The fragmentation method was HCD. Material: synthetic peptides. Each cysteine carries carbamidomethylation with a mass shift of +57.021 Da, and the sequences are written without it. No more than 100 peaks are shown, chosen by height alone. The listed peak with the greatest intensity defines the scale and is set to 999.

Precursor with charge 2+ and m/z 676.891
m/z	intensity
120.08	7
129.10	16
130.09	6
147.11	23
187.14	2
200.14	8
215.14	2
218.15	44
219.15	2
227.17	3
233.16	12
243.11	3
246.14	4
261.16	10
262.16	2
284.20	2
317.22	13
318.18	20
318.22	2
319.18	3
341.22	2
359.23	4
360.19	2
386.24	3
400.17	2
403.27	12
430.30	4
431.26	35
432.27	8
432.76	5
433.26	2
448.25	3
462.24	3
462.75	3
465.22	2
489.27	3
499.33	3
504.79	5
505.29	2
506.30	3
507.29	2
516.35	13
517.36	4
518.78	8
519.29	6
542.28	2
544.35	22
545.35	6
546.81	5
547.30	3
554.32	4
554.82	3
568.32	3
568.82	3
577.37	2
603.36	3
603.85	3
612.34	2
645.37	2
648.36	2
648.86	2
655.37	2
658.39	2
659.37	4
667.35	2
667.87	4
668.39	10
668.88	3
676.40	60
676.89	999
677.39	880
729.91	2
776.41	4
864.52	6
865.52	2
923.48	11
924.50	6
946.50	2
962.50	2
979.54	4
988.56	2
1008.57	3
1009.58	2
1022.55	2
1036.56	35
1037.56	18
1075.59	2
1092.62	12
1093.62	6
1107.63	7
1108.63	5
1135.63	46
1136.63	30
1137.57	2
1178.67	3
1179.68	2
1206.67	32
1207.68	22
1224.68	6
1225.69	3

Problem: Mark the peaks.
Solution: 147.11 is y1 +K | 218.15 is y2 +A | 317.22 is y3 +V | 430.30 is y4 +L | 577.37 is y5 +F | 864.52 is y7 +RM | 432.76 is y7^2+ | 979.54 is y8 +D | 1092.62 is y9 +L | 546.81 is y9^2+ | 603.36 is y10^2+ +L | 261.16 is b2 +FL | 489.27 is b4 +LD | 645.37 is b5 +R | 776.41 is b6 +M | 923.48 is b7 +F | 462.24 is b7^2+ | 1036.56 is b8 +L | 518.78 is b8^2+ | 1135.63 is b9 +V | 568.32 is b9^2+ | 1206.67 is b10 +A | 129.10 is y1-18 | 130.09 is y1-17 | 200.14 is y2-18 | 962.50 is y8-17 | 1075.59 is y9-17 | 233.16 is a2 | 1008.57 is a8 | 1107.63 is a9 | 1178.67 is a10 | 668.39 is p-17^2+ | 676.89 is p^2+ | 227.17 is internal LL | 284.20 is internal LVA | 431.26 is internal FLVA | 120.08 is imm F | 219.15 is y2 M+1 | 262.16 is b2 M+1 | 318.22 is y3 M+1 | 432.27 is internal FLVA M+1 | 433.26 is y7^2+ M+1 | 462.75 is b7^2+ M+1 | 519.29 is b8^2+ M+1 | 568.82 is b9^2+ M+1 | 677.39 is p^2+ M+1 | 865.52 is y7 M+1 | 1009.58 is a8 M+1 | 1037.56 is b8 M+1 | 1093.62 is y9 M+1 | 1108.63 is a9 M+1 | 1136.63 is b9 M+1 | 1179.68 is a10 M+1 | 1207.68 is b10 M+1

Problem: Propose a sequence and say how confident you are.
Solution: FLLDRMFLVAK
How sure: confident

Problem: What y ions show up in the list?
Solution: y1, y2, y3, y4, y5, y7, y8, y9 and y10.

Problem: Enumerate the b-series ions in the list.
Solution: b2, b4, b5, b6, b7, b8, b9 and b10.

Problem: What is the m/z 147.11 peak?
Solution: The signal at m/z 147.11 corresponds to y1, namely the last residue (K), charge 1+.